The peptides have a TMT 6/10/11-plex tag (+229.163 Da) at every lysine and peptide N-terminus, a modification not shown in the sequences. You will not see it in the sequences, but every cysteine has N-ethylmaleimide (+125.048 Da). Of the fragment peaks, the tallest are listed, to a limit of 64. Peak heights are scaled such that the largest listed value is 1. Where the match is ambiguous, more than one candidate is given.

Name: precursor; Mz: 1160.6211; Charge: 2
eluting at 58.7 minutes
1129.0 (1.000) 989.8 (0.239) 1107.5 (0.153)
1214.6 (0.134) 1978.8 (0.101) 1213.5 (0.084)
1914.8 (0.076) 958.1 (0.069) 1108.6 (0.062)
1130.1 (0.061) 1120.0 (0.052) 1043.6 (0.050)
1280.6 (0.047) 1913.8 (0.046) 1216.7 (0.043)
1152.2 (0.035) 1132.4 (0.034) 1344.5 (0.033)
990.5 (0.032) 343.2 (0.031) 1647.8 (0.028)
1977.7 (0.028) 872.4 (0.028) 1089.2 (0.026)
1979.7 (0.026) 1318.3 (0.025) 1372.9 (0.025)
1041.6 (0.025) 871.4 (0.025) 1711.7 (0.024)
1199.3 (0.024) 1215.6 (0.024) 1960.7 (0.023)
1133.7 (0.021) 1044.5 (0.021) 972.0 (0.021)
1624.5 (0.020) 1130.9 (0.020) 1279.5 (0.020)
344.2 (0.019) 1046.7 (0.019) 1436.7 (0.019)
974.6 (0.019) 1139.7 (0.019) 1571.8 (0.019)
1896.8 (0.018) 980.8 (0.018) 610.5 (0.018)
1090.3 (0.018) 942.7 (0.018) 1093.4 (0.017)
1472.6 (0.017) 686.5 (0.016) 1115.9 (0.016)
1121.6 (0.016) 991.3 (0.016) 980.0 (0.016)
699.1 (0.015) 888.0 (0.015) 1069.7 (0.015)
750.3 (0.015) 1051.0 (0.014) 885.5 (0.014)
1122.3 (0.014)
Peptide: IPGISSTGVGDGGNELGM(ox)GK
Reliability: strong
Other possibilities: none in contention
Mods: oxidation on M18
Matched intensity: 19%
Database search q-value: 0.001
Protein match: D-glutamate cyclase, mitochondrial (Dglucy, Q8BH86)
Location: 471-490
Neutral mass: 2319.228 Da
Fragment assignments: {"750.3": "y5+", "1107.5": "y9+", "989.8": "y19++", "343.2": "b1+", "1041.6": "b9+", "1213.5": "b11+", "1960.7": "y19-NH3+", "1108.6": "y9+ 13C"}

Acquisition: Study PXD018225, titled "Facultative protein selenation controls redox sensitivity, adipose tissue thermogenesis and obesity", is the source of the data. The origin of the sample is Mus musculus. For digestion, trypsin was used. Fragmentation was carried out by CID, with LTQ Orbitrap Velos as the instrument. Fragment tolerance: 0.5 m/z.